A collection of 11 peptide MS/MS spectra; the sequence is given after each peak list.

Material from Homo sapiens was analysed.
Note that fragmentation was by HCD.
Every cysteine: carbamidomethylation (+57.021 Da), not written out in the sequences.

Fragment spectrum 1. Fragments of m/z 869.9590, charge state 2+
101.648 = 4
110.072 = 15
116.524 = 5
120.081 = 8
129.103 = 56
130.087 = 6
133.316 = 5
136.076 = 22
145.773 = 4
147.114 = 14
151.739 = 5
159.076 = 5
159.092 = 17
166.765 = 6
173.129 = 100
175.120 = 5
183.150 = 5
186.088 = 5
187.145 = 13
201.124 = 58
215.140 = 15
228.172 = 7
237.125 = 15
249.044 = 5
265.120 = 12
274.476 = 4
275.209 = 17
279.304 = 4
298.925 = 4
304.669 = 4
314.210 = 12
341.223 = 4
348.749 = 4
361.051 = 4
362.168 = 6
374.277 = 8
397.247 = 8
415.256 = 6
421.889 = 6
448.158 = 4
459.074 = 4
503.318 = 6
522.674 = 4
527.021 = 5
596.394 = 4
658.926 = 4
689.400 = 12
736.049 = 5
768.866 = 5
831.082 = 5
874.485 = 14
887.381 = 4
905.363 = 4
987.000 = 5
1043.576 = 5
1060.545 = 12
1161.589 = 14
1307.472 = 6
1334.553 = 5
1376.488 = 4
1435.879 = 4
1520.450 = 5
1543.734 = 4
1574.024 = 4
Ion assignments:
y1-H2O: 129.103
y1-NH3: 130.087
Y immonium: 136.076
y1: 147.114
int. TG: 159.076
W immonium: 159.092
a2: 173.129
int. GQ: 186.088
int. LT-CO: 187.145
b2: 201.124
int. LT: 215.140
int. VK: 228.172
int. TY-CO: 237.125
int. TY: 265.120
y2: 275.209
b3: 314.210
y3: 374.277
b4-H2O: 397.247
b4: 415.256
y4: 503.318
y5: 689.400
y7: 874.485
y9: 1060.545
y10: 1161.589
Sequence: SLLTYTGEGQWEVKK (99%)
Bonds covered: 11 of 14

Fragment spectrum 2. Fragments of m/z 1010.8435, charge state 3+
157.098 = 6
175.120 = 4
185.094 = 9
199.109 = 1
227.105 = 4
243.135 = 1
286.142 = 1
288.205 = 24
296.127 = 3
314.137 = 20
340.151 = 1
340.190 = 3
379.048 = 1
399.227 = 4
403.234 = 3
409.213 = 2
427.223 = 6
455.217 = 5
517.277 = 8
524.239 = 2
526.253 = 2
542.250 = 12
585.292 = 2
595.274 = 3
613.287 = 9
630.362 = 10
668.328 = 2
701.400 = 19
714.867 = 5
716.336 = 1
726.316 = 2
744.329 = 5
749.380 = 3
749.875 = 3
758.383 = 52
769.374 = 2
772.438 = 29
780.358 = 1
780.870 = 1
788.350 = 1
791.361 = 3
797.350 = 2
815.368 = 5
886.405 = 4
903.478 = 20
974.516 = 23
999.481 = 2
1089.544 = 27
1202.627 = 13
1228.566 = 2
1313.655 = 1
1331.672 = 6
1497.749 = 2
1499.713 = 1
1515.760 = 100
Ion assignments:
int. SP-CO: 157.098
y1: 175.120
int. SP: 185.094
int. PT: 199.109
int. PE: 227.105
int. EL: 243.135
y2: 288.205
int. SPE-H2O: 296.127
int. SPE: 314.137
int. PEL: 340.190
y3: 403.234
int. SPEL: 427.223
int. PELD: 455.217
y4: 517.277
int. PELDA: 526.253
y5: 630.362
y6: 701.400
y13++: 714.867
y14-H2O++: 749.380
y14-NH3++: 749.875
y14++: 758.383
y7: 772.438
y8: 903.478
y9: 974.516
y10: 1089.544
y11: 1202.627
y12-H2O: 1313.655
y12: 1331.672
y14-H2O: 1497.749
y14: 1515.760
Sequence: AENLGIVFGPTLM[Oxidation]RSPELDAMAALNDIR (90%)
Bonds covered: 14 of 27

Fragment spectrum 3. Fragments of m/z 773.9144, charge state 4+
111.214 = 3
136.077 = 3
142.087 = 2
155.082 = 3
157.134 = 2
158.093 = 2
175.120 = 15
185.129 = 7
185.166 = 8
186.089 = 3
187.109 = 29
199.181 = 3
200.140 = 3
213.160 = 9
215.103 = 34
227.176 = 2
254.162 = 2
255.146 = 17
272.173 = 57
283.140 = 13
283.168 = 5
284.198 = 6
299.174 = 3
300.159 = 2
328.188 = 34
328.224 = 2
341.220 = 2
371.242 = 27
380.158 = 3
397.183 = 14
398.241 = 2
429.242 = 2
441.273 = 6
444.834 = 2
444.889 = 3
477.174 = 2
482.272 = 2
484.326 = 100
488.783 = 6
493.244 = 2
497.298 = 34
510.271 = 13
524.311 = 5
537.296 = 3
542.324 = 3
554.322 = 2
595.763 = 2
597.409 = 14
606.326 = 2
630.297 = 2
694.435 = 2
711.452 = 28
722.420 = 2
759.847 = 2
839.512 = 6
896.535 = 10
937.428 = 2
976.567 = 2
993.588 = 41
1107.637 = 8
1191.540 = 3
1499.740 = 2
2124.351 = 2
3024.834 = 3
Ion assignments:
int. PG: 155.082
int. AI-CO: 157.134
y1-NH3: 158.093
y1: 175.120
int. AI: 185.129
a2: 185.166
int. AN: 186.089
int. IL-CO: 199.181
b2: 213.160
int. IL: 227.176
y2-H2O: 254.162
y2-NH3: 255.146
y2: 272.173
int. ANP: 283.140
int. LAV: 284.198
int. LAN: 299.174
int. AID: 300.159
int. ILT: 328.224
int. NIL: 341.220
y3: 371.242
int. NPGQ: 397.183
int. VLAN: 398.241
y4: 484.326
y9-NH3++: 488.783
y9++: 497.298
int. PGQNI: 510.271
y10++: 554.322
y5: 597.409
y6: 711.452
y7: 839.512
y8: 896.535
y9-NH3: 976.567
y9: 993.588
y10: 1107.637
Sequence: VILTSGCSQAIDLCLAVLANPGQNILVPR (90%)
Bonds covered: 11 of 28

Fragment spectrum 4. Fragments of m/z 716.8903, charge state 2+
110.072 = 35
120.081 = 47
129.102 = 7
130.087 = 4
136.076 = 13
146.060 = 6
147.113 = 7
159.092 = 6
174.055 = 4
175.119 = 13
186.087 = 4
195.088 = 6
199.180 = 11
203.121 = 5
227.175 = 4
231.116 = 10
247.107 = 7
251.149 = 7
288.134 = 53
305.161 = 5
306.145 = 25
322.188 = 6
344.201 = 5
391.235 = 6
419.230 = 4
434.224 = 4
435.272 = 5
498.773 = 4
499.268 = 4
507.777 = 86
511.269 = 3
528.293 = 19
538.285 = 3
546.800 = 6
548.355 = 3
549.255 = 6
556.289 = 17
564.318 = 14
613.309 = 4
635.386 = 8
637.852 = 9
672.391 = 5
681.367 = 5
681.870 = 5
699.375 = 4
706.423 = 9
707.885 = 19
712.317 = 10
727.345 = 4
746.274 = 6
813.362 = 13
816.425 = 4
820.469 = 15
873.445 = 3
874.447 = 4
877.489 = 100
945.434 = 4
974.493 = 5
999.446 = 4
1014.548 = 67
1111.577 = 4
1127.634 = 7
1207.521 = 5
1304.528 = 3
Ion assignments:
H immonium: 110.072
F immonium: 120.081
y1: 175.119
int. NA: 186.087
int. HG: 195.088
int. LL-CO: 199.180
int. LL: 227.175
int. LH: 251.149
b3-H2O: 288.134
y2-NH3: 305.161
b3: 306.145
y2: 322.188
a4: 391.235
b4: 419.230
y3: 435.272
y9-H2O++: 498.773
y9-NH3++: 499.268
y9++: 507.777
a5: 528.293
b5-H2O: 538.285
y4: 548.355
b5: 556.289
y10++: 564.318
b6: 613.309
y5: 635.386
y11++: 637.852
y12++: 681.367
y12++ 13C: 681.870
y6: 706.423
precursor-H2O++: 707.885
b7: 727.345
y7: 820.469
y8: 877.489
y9: 1014.548
b11: 1111.577
y10: 1127.634
Sequence: ASFLHGNASLLFR (99%)
Bonds covered: 12 of 12

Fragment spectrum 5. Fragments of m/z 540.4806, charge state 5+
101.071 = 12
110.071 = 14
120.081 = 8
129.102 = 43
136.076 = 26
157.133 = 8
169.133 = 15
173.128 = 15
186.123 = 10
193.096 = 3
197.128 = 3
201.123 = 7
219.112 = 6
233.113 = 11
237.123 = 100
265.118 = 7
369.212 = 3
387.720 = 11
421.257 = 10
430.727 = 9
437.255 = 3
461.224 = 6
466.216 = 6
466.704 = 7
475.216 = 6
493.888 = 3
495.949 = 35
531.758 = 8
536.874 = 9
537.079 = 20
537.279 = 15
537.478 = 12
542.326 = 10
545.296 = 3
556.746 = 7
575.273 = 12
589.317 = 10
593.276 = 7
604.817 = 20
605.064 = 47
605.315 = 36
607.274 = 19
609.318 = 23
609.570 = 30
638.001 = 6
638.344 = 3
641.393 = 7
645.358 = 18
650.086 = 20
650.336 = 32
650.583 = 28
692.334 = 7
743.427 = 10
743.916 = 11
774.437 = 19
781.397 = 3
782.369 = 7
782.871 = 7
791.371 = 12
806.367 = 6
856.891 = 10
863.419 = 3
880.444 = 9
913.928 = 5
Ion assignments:
Q immonium: 101.071
H immonium: 110.071
Y immonium: 136.076
y2: 233.113
a2: 237.123
b2: 265.118
int. PVTA: 369.212
y7++: 387.720
y8++: 437.255
y14+++: 495.949
precursor-H2O^5: 536.874
precursor-NH3^5: 537.079
precursor-NH3^5 13C: 537.279
precursor-NH3^5 13C2: 537.478
y5: 589.317
b10++: 607.274
y18+++: 638.001
y12++: 645.358
y7: 774.437
b14-H2O++: 782.369
b14-H2O++ 13C: 782.871
b14++: 791.371
b15++: 856.891
Sequence: TYQEHKASMHPVTAMLVGKDLKVD (90%)
Bonds covered: 10 of 23

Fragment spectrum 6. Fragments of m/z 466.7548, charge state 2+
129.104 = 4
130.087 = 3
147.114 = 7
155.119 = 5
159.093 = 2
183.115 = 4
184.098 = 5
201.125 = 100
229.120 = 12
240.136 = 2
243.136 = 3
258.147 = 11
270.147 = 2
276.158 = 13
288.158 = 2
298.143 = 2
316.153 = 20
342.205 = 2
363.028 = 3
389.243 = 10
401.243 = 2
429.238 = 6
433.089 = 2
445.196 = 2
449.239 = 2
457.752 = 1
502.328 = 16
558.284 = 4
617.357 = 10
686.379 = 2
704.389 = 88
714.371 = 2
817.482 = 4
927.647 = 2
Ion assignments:
y1-H2O: 129.104
y1-NH3: 130.087
y1: 147.114
a2: 201.125
b2: 229.120
int. LE: 243.136
y2-H2O: 258.147
y2: 276.158
a3: 288.158
b3-H2O: 298.143
b3: 316.153
int. DLL: 342.205
y3: 389.243
int. LSDL: 429.238
precursor-H2O++: 457.752
y4: 502.328
y5: 617.357
y6-H2O: 686.379
y6: 704.389
y7: 817.482
Sequence: N[Deamidated]LSDLLEK (99%)
Bonds covered: 7 of 7

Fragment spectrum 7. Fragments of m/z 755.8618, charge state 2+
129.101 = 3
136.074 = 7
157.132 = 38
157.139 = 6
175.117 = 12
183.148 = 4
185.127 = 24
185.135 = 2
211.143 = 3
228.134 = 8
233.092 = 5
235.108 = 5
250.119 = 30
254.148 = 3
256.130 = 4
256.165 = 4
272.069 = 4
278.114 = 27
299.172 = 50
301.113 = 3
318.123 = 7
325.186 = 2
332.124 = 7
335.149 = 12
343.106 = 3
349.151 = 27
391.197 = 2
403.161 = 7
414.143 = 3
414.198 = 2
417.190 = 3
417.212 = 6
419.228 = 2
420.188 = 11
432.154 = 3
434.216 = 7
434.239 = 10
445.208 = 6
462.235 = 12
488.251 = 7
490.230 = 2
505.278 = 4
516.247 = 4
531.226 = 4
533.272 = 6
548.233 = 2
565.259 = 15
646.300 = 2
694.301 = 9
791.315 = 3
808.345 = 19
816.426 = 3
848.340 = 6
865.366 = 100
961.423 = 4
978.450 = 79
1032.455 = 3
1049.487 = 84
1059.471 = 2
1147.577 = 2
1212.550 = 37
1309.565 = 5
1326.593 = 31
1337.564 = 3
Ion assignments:
Y immonium: 136.074
a2: 157.132
y1: 175.117
b2: 185.127
int. IN: 228.134
int. YA: 235.108
int. NY-CO: 250.119
int. NY: 278.114
b3: 299.172
int. GNE: 301.113
y2-NH3: 318.123
y2: 335.149
int. NYA: 349.151
int. INY: 391.197
int. LGNE: 414.198
y3-NH3: 417.190
int. GNEM: 432.154
y3: 434.216
a4: 434.239
b4-NH3: 445.208
b4: 462.235
a5: 505.278
b5-NH3: 516.247
b5: 533.272
y4-NH3: 548.233
y4: 565.259
y5: 694.301
y6-NH3: 791.315
y6: 808.345
y7-NH3: 848.340
y7: 865.366
y8-NH3: 961.423
y8: 978.450
y9-NH3: 1032.455
y9: 1049.487
y10: 1212.550
y11-NH3: 1309.565
y11: 1326.593
Sequence: AINYALGNEMVCR (99%)
Bonds covered: 11 of 12

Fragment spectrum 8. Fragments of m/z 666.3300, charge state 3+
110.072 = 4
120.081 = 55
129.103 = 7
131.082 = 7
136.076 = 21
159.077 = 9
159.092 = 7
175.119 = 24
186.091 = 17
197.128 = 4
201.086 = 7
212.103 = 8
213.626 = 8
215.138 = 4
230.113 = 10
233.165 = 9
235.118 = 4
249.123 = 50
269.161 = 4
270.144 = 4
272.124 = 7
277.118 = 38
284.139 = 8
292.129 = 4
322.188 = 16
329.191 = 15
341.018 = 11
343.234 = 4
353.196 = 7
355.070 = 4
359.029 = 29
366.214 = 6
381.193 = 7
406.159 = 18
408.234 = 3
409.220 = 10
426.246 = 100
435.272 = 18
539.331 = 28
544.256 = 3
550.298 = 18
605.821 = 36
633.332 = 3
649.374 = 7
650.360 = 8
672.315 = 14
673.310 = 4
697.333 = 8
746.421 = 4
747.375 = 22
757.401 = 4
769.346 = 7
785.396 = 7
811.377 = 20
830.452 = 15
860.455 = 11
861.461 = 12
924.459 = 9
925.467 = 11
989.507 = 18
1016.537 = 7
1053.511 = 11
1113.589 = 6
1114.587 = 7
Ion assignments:
a2: 131.082
Y immonium: 136.076
b2: 159.077
W immonium: 159.092
y1: 175.119
b3-H2O: 212.103
y4++: 213.626
b3: 230.113
int. AAE: 272.124
y3: 329.191
int. PPW: 381.193
y4-H2O: 408.234
y4-NH3: 409.220
y4: 426.246
y5: 539.331
int. PPWY: 544.256
y10++: 605.821
y6-NH3: 650.360
int. PPWYQ: 672.315
b8-H2O: 769.346
int. PPWYQL: 785.396
y7: 830.452
y8: 1016.537
y9: 1113.589
y9 13C: 1114.587
Sequence: SAAEAQTQPPWYQLPPGR (90%)
Bonds covered: 10 of 17

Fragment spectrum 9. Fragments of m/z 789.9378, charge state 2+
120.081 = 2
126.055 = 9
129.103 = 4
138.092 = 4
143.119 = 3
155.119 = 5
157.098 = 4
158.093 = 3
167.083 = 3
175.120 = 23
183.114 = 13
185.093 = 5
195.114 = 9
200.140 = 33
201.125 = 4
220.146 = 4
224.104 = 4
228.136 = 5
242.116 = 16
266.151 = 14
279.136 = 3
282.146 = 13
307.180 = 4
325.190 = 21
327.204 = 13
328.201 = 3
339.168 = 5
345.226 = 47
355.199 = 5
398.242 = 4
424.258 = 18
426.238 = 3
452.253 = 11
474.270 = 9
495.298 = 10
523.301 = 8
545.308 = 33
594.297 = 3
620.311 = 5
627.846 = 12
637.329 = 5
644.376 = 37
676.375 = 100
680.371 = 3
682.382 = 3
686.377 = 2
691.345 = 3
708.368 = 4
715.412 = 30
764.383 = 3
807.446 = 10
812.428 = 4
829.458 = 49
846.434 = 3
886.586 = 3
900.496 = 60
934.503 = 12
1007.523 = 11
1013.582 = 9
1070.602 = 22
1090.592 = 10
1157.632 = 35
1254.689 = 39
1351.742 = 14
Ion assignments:
int. PS-CO: 157.098
y1-NH3: 158.093
int. PS-H2O: 167.083
y1: 175.120
int. PS: 185.093
int. PP: 195.114
a2: 200.140
int. PSG-H2O: 224.104
b2: 228.136
int. PSG: 242.116
int. PPS: 282.146
b3-H2O: 307.180
b3: 325.190
y3-NH3: 328.201
int. PPSG: 339.168
y3: 345.226
int. PSGL: 355.199
int. PSGLA: 426.238
int. PPSGL: 452.253
y4: 474.270
y5: 545.308
y13++: 627.846
y6: 644.376
y14++: 676.375
y7: 715.412
y8-NH3: 812.428
y8: 829.458
y9: 900.496
y10: 1013.582
y11: 1070.602
y12: 1157.632
y13: 1254.689
y14: 1351.742
Sequence: NLPPSGLANAVAEGIR (99%)
Bonds covered: 13 of 15

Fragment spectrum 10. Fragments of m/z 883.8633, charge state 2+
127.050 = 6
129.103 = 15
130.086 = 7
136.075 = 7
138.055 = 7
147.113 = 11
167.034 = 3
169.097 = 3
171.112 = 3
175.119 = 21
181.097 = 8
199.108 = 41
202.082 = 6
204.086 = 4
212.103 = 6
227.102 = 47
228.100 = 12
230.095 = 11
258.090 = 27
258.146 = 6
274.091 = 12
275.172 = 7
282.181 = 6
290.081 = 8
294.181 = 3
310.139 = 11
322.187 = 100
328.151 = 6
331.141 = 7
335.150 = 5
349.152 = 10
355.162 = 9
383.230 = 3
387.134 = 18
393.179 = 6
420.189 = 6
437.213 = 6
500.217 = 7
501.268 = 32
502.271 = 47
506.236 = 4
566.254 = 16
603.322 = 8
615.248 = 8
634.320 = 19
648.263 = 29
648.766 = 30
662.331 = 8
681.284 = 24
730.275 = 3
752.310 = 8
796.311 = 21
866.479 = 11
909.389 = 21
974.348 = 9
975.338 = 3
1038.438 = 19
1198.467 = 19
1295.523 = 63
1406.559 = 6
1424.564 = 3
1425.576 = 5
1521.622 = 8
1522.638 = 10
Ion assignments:
int. TP-CO: 171.112
y1: 175.119
int. TP-H2O: 181.097
int. TP: 199.108
int. PE: 227.102
b2-H2O: 228.100
int. PC-CO: 230.095
int. PC: 258.090
int. CE: 290.081
int. TPE-H2O: 310.139
y2: 322.187
int. TPE: 328.151
int. EPC: 387.134
y3-NH3: 420.189
y3: 437.213
int. PCEL: 500.217
y4: 566.254
int. PCELD: 615.248
y10++: 648.263
y10++ 13C: 648.766
y5: 681.284
int. PCELDD: 730.275
y12-H2O++: 752.310
y6: 796.311
y7: 909.389
y8: 1038.438
y9: 1198.467
y10: 1295.523
y11-H2O: 1406.559
y11: 1424.564
y11 13C: 1425.576
y12: 1521.622
y12 13C: 1522.638
Sequence: [Carbamyl]-TTPEPCELDDEDFR (99%)
Bonds covered: 12 of 13

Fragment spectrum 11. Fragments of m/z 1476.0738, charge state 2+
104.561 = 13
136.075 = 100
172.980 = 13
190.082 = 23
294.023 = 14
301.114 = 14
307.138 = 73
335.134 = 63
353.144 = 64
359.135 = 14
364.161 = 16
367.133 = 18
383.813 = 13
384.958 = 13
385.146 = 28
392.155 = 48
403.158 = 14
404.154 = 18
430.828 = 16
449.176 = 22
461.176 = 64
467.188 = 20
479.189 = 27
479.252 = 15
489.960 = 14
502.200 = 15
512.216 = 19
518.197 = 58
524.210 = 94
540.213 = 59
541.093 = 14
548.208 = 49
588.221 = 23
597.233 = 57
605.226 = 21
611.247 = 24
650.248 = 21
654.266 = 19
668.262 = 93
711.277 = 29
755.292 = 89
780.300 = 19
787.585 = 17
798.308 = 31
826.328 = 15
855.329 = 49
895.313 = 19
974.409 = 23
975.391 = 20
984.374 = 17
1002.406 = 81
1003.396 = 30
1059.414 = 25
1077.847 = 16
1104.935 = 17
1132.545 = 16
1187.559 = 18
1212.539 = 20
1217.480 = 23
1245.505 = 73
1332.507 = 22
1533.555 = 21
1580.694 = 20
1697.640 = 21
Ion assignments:
Y immonium: 136.075
y3: 190.082
int. GGGE: 301.114
y4-H2O: 335.134
y4: 353.144
b6-H2O: 385.146
b6: 403.158
y6: 467.188
a7: 512.216
y7: 524.210
b7: 540.213
b8: 597.233
y8: 611.247
y9-H2O: 650.248
b9: 654.266
y9: 668.262
b10: 711.277
y10: 755.292
b11-H2O: 780.300
b11: 798.308
y11: 826.328
b12: 855.329
a13: 974.409
b13-H2O: 984.374
b13: 1002.406
b14: 1059.414
b16: 1245.505
b17: 1332.507
Sequence: GGSGGSHGGGSGFGGESGGSYGGGEEASGSGGGYGGG (99%)
Bonds covered: 19 of 36